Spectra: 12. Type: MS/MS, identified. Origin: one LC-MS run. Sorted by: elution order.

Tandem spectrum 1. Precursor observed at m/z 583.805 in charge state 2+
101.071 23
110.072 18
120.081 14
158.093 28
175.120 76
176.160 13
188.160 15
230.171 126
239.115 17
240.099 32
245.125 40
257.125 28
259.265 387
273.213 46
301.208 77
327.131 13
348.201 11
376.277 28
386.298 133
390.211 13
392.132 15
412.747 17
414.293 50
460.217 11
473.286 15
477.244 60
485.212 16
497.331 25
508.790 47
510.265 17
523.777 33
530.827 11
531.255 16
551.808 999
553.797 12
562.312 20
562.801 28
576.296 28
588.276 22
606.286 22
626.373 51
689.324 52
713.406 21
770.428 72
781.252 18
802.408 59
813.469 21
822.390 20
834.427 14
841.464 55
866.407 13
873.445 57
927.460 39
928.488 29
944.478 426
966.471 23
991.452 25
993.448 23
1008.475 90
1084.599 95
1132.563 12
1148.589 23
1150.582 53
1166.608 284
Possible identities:
- [+229.1629]-AIM[+15.9949]ESGASR [0.90]
Fragment matches:
175.12 → y1
390.21 → y4
477.24 → y5
606.29 → y6
866.41 → y8
301.21 → b1
414.29 → b2
834.43 → b6
158.09 → y1-NH3
245.13 → y2-NH3
460.22 → y5-NH3
588.28 → y6-H2O
689.32 → y7-CH4SO
802.41 → y8-CH4SO
497.33 → b3-CH4SO
626.37 → b4-CH4SO
713.41 → b5-CH4SO
770.43 → b6-CH4SO
841.46 → b7-CH4SO
273.21 → a1
386.30 → a2
551.81 → precursor-CH4SO 2+
1166.61 → precursor
230.17 → tag ion

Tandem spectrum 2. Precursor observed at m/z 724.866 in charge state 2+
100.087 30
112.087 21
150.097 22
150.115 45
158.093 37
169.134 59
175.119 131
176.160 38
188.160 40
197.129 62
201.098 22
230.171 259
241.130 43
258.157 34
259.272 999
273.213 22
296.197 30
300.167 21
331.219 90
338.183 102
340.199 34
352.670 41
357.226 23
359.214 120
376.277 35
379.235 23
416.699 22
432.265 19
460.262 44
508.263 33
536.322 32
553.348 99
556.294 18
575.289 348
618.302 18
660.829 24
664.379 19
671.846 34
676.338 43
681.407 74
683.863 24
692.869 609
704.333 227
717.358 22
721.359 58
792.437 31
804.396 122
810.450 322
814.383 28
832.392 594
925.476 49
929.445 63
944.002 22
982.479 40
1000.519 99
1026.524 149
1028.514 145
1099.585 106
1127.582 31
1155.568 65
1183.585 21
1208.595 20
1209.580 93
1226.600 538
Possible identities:
- [+229.1629]-ETDEQPVVM[+15.9949]R [0.99]
Fragment matches:
175.12 → y1
359.21 → b1
460.26 → b2
575.29 → b3
704.33 → b4
832.39 → b5
929.45 → b6
1028.51 → b7
1127.58 → b8
158.09 → y1-NH3
258.16 → y2-CH4SO
357.23 → y3-CH4SO
553.35 → y5-CH4SO
681.41 → y6-CH4SO
810.45 → y7-CH4SO
925.48 → y8-CH4SO
1026.52 → y9-CH4SO
814.38 → b5-H2O
331.22 → a1
432.27 → a2
676.34 → a4
804.40 → a5
1000.52 → a7
1099.59 → a8
692.87 → precursor-CH4SO 2+
296.20 → int(PVV)
112.09 → immonium R-NH3
230.17 → tag ion

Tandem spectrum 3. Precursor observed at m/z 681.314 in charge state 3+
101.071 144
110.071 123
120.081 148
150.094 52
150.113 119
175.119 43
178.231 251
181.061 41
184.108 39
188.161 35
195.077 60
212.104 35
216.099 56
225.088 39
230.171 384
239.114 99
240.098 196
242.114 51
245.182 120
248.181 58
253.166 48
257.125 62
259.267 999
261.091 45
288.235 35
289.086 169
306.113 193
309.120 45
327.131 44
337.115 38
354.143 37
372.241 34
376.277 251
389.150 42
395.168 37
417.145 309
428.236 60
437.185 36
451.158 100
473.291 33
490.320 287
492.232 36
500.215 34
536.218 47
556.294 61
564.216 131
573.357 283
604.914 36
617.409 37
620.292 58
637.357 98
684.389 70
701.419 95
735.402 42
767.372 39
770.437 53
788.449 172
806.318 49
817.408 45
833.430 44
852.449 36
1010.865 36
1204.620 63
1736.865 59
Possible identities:
- [+42.0106]-MDQFNQQQQSQM[+15.9949]NK[+229.1629] [0.99]
Fragment matches:
376.28 → y1
490.32 → y2
637.36 → y3
852.45 → y5
289.09 → b2
417.15 → b3
564.22 → b4
806.32 → b6
473.29 → y2-NH3
573.36 → y3-CH4SO
701.42 → y4-CH4SO
788.45 → y5-CH4SO
261.09 → a2
389.15 → a3
536.22 → a4
101.07 → immonium Q
120.08 → immonium F
230.17 → tag ion

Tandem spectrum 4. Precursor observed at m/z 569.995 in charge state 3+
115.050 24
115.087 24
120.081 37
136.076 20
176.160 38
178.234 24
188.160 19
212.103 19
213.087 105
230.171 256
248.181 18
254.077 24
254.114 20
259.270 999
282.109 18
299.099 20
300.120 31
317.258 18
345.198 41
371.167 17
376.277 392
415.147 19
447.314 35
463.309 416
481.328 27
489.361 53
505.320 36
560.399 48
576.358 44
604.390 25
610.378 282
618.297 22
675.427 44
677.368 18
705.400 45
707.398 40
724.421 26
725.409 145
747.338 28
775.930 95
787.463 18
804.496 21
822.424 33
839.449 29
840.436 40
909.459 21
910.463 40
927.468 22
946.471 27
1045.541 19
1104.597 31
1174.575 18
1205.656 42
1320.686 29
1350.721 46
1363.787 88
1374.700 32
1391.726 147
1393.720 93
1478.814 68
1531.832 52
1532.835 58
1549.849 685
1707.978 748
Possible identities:
- [+229.1629]-DGSEEK[+229.1629]VEK[+229.1629] [0.99]
Fragment matches:
376.28 → y1
505.32 → y2
604.39 → y3
481.33 → y4 2+
1363.79 → y8
345.20 → b1
618.30 → b4
747.34 → b5
1104.60 → b6
1707.98 → precursor
230.17 → tag ion

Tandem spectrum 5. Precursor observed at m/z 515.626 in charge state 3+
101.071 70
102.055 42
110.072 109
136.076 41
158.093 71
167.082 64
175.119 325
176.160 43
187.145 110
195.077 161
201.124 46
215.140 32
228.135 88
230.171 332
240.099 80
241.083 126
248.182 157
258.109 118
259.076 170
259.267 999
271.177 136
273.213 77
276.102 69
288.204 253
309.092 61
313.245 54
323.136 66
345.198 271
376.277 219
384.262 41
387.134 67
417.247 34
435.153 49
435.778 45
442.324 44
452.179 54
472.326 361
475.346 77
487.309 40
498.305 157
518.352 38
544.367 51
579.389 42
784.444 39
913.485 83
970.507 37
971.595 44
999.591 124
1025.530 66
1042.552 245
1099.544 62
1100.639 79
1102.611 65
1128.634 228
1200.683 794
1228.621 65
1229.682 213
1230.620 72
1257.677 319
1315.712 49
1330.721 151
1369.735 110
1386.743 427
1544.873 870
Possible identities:
- [+229.1629]-DPAK[+229.1629]EEELR [0.99]
Fragment matches:
175.12 → y1
288.20 → y2
417.25 → y3
1200.68 → y8
345.20 → b1
435.78 → b4 2+
999.59 → b5
1128.63 → b6
1257.68 → b7
158.09 → y1-NH3
271.18 → y2-NH3
971.60 → a5
1100.64 → a6
1229.68 → a7
1544.87 → precursor
784.44 → int(PAK[+229.1629]EE)
913.49 → int(PAK[+229.1629]EEE)
102.06 → immonium E
230.17 → tag ion

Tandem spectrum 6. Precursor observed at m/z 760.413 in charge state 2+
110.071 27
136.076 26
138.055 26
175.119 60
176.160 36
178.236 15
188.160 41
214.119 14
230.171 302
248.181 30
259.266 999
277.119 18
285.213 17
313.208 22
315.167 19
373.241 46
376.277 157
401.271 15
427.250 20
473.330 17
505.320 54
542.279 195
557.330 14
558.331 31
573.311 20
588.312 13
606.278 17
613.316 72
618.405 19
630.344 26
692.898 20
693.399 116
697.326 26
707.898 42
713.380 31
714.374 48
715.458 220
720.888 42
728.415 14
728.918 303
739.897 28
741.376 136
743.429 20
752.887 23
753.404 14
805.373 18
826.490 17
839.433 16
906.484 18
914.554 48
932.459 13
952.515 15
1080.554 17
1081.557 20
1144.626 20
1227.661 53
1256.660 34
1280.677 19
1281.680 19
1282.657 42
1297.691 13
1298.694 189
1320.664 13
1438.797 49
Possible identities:
- [+229.1629]-M[+15.9949]NDAQPLEK[+229.1629] [0.90]
Fragment matches:
376.28 → y1
505.32 → y2
618.41 → y3
715.46 → y4
914.55 → y6
606.28 → b3
805.37 → b5
826.49 → y5-NH3
427.25 → b2-CH4SO
542.28 → b3-CH4SO
613.32 → b4-CH4SO
741.38 → b5-CH4SO
1080.55 → b8-CH4SO
728.42 → precursor-CH4SO 2+
230.17 → tag ion
1081.56 → b8-CH4SO isotope

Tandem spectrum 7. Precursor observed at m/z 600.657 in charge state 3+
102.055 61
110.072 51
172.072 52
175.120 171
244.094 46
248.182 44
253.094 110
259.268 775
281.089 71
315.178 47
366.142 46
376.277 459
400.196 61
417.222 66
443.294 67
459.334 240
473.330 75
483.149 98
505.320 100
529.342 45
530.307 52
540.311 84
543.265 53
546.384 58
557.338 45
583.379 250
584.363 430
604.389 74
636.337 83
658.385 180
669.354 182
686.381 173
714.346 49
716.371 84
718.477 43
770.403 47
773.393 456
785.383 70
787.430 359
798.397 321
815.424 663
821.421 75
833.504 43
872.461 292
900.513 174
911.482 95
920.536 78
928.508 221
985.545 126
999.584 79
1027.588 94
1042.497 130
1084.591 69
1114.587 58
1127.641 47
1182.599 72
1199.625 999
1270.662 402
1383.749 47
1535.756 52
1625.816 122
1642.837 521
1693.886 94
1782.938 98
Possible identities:
- [+229.1629]-GRNEEIVGDAIQNR [0.99]
Fragment matches:
175.12 → y1
417.22 → y3
530.31 → y4
716.37 → y6
773.39 → y7
872.46 → y8
985.55 → y9
1114.59 → y10
443.29 → b2
557.34 → b3
686.38 → b4
815.42 → b5
928.51 → b6
1084.59 → b8
1199.63 → b9
1270.66 → b10
1383.75 → b11
400.20 → y3-NH3
540.31 → b3-NH3
669.35 → b4-NH3
798.40 → b5-NH3
911.48 → b6-NH3
1182.60 → b9-NH3
529.34 → a3
658.39 → a4
787.43 → a5
900.51 → a6
244.09 → int(NE)
102.06 → immonium E

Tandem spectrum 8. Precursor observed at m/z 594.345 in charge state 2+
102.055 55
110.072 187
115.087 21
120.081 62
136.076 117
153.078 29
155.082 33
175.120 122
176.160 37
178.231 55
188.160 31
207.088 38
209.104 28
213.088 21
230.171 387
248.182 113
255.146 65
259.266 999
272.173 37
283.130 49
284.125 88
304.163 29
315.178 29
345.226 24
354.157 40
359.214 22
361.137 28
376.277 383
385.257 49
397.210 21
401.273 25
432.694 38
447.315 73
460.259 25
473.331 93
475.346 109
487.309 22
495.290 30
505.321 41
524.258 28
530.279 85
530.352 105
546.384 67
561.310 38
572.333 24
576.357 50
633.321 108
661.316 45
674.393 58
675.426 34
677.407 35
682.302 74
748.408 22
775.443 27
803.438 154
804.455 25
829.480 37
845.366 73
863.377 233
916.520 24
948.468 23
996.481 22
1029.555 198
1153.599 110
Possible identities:
- [+229.1629]-ETTIEIPR [0.90]
Fragment matches:
175.12 → y1
272.17 → y2
385.26 → y3
829.48 → y7
359.21 → b1
460.26 → b2
561.31 → b3
674.39 → b4
803.44 → b5
916.52 → b6
255.15 → y2-NH3
775.44 → a5
102.06 → immonium E
230.17 → tag ion

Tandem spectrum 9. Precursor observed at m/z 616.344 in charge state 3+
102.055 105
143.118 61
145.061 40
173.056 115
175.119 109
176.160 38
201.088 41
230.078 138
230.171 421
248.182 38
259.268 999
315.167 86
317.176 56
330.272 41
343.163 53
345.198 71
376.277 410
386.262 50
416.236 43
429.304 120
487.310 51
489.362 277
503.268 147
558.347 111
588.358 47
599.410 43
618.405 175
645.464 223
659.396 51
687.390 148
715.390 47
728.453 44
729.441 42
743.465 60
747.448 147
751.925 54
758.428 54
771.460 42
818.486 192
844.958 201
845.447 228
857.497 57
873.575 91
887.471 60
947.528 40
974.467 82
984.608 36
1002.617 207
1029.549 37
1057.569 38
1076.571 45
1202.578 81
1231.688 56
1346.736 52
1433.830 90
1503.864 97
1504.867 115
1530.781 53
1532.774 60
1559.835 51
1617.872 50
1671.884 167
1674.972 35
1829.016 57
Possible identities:
- [+229.1629]-DASINDEIDK[+229.1629]LR [0.99]
Fragment matches:
175.12 → y1
645.46 → y3
873.58 → y5
1002.62 → y6
1231.69 → y8
751.93 → y11 2+
345.20 → b1
416.24 → b2
503.27 → b3
974.47 → b7
1202.58 → b9
1559.84 → b10
743.47 → y4-NH3
984.61 → y6-H2O
102.06 → immonium E
230.17 → tag ion

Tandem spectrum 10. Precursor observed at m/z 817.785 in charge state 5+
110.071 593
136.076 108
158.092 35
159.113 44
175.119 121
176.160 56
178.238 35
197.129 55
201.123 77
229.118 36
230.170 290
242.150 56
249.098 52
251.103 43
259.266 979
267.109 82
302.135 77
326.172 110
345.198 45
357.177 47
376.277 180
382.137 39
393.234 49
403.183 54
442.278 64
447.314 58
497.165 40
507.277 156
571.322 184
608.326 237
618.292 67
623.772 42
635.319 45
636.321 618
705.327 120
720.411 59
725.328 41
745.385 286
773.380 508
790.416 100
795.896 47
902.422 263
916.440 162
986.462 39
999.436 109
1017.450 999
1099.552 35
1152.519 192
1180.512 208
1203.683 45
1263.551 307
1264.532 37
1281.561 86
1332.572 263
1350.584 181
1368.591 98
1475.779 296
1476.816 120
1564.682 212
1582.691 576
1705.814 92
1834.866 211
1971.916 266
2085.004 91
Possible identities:
- [+229.1629]-YNEHEDYTSVDIQLIHEDDSK[+229.1629]DTEDEALM[+15.9949]R [0.90]
Fragment matches:
175.12 → y1
635.32 → y5
393.23 → b1
507.28 → b2
636.32 → b3
773.38 → b4
902.42 → b5
1017.45 → b6
1180.51 → b7
1281.56 → b8
1368.59 → b9
1582.69 → b11
158.09 → y1-NH3
442.28 → y4-CH4SO
571.32 → y5-CH4SO
618.29 → y5-NH3
916.44 → y8-CH4SO
1705.81 → y13-CH4SO
1834.87 → y14-CH4SO
1971.92 → y15-CH4SO
2085.00 → y16-CH4SO
999.44 → b6-H2O
1263.55 → b8-H2O
1264.53 → b8-NH3
1350.58 → b9-H2O
725.33 → b10-H2O 2+
1564.68 → b11-H2O
608.33 → a3
745.39 → a4
1152.52 → a7
201.12 → int(DI-CO)
229.12 → int(DI)
242.15 → int(IQ)
249.10 → int(EH-H2O)
267.11 → int(EH)
302.14 → int(SVD)
357.18 → int(DIQ)
382.14 → int(HED)
403.18 → int(TSVD)
497.17 → int(HEDD)
110.07 → immonium H
136.08 → immonium Y
230.17 → tag ion

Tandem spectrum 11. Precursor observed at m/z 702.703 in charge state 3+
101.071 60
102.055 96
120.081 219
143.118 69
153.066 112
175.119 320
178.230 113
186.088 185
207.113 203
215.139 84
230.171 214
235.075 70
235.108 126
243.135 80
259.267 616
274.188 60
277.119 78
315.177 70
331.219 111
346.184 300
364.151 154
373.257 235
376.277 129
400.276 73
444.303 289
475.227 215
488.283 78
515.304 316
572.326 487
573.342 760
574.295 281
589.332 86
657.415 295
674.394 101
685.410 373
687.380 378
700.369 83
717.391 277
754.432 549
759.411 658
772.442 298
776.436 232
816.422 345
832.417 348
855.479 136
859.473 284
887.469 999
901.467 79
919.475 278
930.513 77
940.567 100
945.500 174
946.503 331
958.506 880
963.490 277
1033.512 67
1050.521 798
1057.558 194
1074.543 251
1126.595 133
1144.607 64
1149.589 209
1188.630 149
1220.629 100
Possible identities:
- [+229.1629]-GIDGISM[+15.9949]IELDQTDVVR [0.99]
Fragment matches:
175.12 → y1
274.19 → y2
373.26 → y3
488.28 → y4
589.33 → y5
717.39 → y6
832.42 → y7
945.50 → y8
1074.54 → y9
400.28 → b2
515.30 → b3
572.33 → b4
685.41 → b5
772.44 → b6
919.48 → b7
700.37 → y6-NH3
754.43 → b6-H2O
855.48 → b7-CH4SO
901.47 → b7-H2O
657.42 → a5
101.07 → immonium Q
102.06 → immonium E
230.17 → tag ion
Likely co-fragmented peptide: [+229.1629]-TLEEGQAVSFEIVEGNR, 3+, precursor 703.03. Ions: y3 346.18, b2 444.30, y4 475.23, b3 573.34, y5 574.30, y6 687.38, b5 759.41, y7 816.42, b6 887.47, b7 958.51, y8 963.49, y9 1050.52, b9 1144.61, y10 1149.59, y11 1220.63

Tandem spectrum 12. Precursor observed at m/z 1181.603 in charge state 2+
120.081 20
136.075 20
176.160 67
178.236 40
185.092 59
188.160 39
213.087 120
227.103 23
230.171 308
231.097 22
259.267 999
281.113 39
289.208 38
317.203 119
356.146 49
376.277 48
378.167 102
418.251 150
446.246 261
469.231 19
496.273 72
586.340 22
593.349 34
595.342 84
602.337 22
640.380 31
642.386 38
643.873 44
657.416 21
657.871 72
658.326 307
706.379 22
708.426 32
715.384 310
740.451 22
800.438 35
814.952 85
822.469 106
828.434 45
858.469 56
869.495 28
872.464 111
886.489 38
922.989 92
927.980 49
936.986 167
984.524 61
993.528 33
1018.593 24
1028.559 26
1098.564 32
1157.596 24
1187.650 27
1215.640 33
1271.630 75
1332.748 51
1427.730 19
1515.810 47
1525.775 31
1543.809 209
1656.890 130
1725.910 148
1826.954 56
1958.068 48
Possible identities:
- [+229.1629]-SEPDGIK[+229.1629]ENNLSELPDF [0.90]
Fragment matches:
281.11 → y2
378.17 → y3
317.20 → b1
446.25 → b2
658.33 → b4
828.43 → b6
657.87 → b8 2+
706.38 → b9-NH3 2+
1725.91 → b12-NH3
927.98 → b13-NH3 2+
984.52 → b14-NH3 2+
289.21 → a1
418.25 → a2
800.44 → a6
657.42 → int(GIK[+229.1629]E)
740.45 → int(PDGIK[+229.1629])
869.50 → int(PDGIK[+229.1629]E)
120.08 → immonium F
230.17 → tag ion

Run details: The specimen is from Bacillus subtilis PY79. The protease used was trypsin. Data acquired on Orbitrap Fusion.